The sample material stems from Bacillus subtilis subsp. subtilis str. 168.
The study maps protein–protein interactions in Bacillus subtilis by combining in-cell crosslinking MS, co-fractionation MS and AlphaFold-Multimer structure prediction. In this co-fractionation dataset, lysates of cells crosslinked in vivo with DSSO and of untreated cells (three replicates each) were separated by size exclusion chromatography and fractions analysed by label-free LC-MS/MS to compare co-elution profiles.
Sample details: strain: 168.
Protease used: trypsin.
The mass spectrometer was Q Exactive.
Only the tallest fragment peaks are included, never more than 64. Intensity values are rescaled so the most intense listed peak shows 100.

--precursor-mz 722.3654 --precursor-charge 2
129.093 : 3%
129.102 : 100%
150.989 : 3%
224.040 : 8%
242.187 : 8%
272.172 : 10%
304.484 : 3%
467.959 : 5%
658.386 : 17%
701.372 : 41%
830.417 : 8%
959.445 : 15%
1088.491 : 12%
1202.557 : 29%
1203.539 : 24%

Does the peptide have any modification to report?
No, none.

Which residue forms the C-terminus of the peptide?
The residue is arginine (R).

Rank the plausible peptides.
1) IKNEEEPFANPR [98%]

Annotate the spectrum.
242.187 -> b2+, 272.172 -> y2+, 701.372 -> y6+, 830.417 -> y7+, 1088.491 -> y9+, 1202.557 -> y10+

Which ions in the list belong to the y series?
y2, y6, y7, y9 and y10.

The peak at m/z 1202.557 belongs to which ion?
That's y10+ at m/z 1202.557, in other words the last 10 residues (NEEEPFANPR), charge 1+.

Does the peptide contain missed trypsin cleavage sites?
1 in total, after K2.